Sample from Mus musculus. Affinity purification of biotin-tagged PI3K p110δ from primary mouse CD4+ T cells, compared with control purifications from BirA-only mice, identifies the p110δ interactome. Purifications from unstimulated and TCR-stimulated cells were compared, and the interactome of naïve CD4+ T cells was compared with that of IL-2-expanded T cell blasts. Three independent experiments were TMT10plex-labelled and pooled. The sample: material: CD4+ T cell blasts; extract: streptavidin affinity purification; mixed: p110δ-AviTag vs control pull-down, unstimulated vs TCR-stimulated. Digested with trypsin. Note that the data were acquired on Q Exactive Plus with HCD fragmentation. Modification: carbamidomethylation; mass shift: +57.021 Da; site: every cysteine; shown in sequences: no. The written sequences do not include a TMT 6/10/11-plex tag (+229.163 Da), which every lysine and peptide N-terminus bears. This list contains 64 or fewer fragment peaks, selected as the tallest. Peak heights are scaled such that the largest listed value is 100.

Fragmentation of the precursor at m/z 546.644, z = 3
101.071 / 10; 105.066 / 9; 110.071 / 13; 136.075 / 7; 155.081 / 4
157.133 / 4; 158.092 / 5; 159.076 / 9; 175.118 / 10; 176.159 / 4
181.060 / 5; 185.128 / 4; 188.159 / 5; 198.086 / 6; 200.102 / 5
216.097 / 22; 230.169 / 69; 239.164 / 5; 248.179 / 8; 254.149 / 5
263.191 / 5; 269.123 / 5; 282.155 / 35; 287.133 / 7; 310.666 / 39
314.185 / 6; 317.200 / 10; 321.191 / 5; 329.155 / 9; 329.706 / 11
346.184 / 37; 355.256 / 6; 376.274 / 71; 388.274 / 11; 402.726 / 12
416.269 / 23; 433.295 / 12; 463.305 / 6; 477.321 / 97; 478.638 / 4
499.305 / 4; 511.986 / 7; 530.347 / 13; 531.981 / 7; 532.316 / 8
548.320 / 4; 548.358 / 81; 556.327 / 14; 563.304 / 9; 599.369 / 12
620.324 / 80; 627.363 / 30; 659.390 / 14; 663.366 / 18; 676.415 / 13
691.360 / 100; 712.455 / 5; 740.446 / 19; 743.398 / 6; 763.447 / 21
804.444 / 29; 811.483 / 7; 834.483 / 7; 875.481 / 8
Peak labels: 691.360 = b5 | 477.321 = y2 | 548.358 = y3 | 620.324 = b4 | 376.274 = y1 | 230.169 = intact tag | 627.363 = b5-CH4SO | 804.444 = b6 | 416.269 = b2 | 216.097 = internal-SQ | 763.447 = y5 | 740.446 = b6-CH4SO | 663.366 = a5 | 659.390 = y4-NH3 | 556.327 = b4-CH4SO | 676.415 = y4 | 530.347 = y3-H2O | 388.274 = a2 | 329.706 = y4-H2O++ | 101.071 = imm(Q) | 317.200 = b1 | 159.076 = internal-AS | 563.304 = b3 | 875.481 = b7 | 834.483 = y6 | 287.133 = internal-ASQ | 811.483 = b7-CH4SO | 198.086 = internal-SQ-H2O | 269.123 = internal-ASQ-H2O | 239.164 = y2++ | 200.102 = internal-QA | 185.128 = internal-AL | 499.305 = b3-CH4SO | 157.133 = internal-AL-CO
Possible identities:
* SVM[Oxidation]GALASQATK (very high)
Molecular formula: C64[13C]8H126N16[15N]2O22S
Matched intensity: 73%
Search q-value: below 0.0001
Protein match: 26S proteasome non-ATPase regulatory subunit 4 (Psmd4, O35226)